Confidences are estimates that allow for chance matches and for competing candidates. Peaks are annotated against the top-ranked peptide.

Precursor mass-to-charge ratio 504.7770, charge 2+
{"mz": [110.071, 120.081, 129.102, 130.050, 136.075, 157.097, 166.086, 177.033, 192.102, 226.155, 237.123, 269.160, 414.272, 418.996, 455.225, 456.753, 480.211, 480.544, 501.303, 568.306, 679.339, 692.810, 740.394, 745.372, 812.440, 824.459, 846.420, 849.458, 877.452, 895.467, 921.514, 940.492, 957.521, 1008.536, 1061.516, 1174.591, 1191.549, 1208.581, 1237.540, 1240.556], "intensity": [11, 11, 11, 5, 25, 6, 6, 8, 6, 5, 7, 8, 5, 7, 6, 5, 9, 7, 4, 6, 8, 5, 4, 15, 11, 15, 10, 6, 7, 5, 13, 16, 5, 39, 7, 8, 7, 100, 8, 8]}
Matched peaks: 269.160 y2; 455.225 y4; 568.306 y5; 824.459 y7; 921.514 y8; 740.394 b7; 877.452 b8; 679.339 y6-NH3; 157.097 a2; 849.458 a8; 110.071 Imm-H
Suggested sequence: SPKQIGEHL, probability 99%
Share of listed intensity explained: 20% | Cleavages seen: 6 of 8 | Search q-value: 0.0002 | Protein's organism: Homo sapiens | Observed mass: 1007.539 Da
Probably mixed in: YTEDSPGLK/2 at m/z 505.25, with 414.272 y4; 501.303 y5; 745.372 y7; 846.420 y8

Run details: The analysed material came from Homo sapiens. Recorded for this sample: extract: MHC class I immunoprecipitated peptides. No protease was added before measurement. Acquisition was done on orbitrap.